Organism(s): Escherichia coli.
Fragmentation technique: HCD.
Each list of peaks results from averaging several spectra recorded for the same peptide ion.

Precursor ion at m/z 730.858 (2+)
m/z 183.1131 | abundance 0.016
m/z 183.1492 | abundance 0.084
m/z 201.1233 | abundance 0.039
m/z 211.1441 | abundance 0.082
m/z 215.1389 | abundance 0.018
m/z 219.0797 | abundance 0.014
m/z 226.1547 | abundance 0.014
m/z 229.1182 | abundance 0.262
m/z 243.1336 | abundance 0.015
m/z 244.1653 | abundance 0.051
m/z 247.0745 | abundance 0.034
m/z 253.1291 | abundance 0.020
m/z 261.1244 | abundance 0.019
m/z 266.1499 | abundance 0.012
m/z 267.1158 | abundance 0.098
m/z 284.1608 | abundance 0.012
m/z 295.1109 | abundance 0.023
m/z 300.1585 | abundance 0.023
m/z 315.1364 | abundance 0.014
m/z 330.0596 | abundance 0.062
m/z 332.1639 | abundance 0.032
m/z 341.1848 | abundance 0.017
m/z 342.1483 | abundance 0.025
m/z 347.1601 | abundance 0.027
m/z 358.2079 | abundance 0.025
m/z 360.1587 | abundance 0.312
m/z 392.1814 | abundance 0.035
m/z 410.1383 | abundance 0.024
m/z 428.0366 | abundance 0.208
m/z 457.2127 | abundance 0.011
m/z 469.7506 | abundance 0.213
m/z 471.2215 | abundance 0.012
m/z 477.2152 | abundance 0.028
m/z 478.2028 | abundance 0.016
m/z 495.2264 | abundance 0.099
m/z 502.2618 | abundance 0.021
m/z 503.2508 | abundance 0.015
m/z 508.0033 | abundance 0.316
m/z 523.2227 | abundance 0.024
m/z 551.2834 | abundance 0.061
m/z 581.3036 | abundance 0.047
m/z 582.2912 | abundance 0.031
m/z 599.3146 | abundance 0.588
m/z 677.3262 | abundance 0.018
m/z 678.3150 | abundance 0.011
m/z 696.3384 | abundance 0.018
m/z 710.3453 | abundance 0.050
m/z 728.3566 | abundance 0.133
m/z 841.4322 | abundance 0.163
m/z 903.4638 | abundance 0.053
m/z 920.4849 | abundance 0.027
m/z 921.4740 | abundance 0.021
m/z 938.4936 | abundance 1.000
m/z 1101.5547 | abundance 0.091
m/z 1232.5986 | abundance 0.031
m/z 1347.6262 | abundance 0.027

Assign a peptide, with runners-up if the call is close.
IDMYPLEPGSNPK - secure

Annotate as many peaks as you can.
244.1653 is y2, 358.2079 is y3, 502.2618 is y5, 599.3146 is y6, 300.1585 is y6²⁺, 728.3566 is y7, 938.4936 is y9, 469.7506 is y9²⁺, 1101.5547 is y10, 551.2834 is y10²⁺, 1232.5986 is y11, 1347.6262 is y12, 229.1182 is b2, 360.1587 is b3, 523.2227 is b4, 226.1547 is y2-H2O, 341.1848 is y3-NH3, 581.3036 is y6-H2O, 582.2912 is y6-NH3, 710.3453 is y7-H2O, 920.4849 is y9-H2O, 921.4740 is y9-NH3, 342.1483 is b3-H2O, 201.1233 is a2, 332.1639 is a3, 495.2264 is a4, 183.1492 is int(PL-CO), 211.1441 is int(PL), 215.1389 is int(LE-CO), 219.0797 is int(DM-CO), 243.1336 is int(LE), 247.0745 is int(DM), 261.1244 is int(YP), 267.1158 is int(MY-CO), 295.1109 is int(MY), 410.1383 is int(DMY), 503.2508 is int(YPLE)